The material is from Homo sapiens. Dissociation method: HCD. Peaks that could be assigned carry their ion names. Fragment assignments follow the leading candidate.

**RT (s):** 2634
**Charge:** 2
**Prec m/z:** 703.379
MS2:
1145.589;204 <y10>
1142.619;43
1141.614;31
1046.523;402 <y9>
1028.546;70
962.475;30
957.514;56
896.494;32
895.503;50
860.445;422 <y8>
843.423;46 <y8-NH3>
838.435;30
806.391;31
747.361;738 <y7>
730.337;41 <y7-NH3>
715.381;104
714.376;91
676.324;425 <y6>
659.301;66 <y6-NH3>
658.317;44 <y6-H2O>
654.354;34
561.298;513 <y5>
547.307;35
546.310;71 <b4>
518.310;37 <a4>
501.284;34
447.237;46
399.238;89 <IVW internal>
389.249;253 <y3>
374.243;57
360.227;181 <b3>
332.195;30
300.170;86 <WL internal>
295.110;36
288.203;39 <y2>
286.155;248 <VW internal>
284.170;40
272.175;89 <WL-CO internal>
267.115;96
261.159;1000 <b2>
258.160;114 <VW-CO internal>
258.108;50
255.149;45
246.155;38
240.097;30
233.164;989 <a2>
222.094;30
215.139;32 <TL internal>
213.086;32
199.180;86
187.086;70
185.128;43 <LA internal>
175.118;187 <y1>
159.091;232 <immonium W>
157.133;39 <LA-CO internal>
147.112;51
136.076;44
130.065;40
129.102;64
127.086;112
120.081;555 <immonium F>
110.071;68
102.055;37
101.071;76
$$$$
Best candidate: FIVWLAN[Deamidated]GDTLR - 99%
Modifications: deamidation on N7
Chemical formula: C66H100N16O18
Monoisotopic mass: 1404.7402 Da
Backbone bonds with an ion: 9 of 11
Protein's organism: Homo sapiens
Order not fixed by the main ion series: F1-I2, G8-D9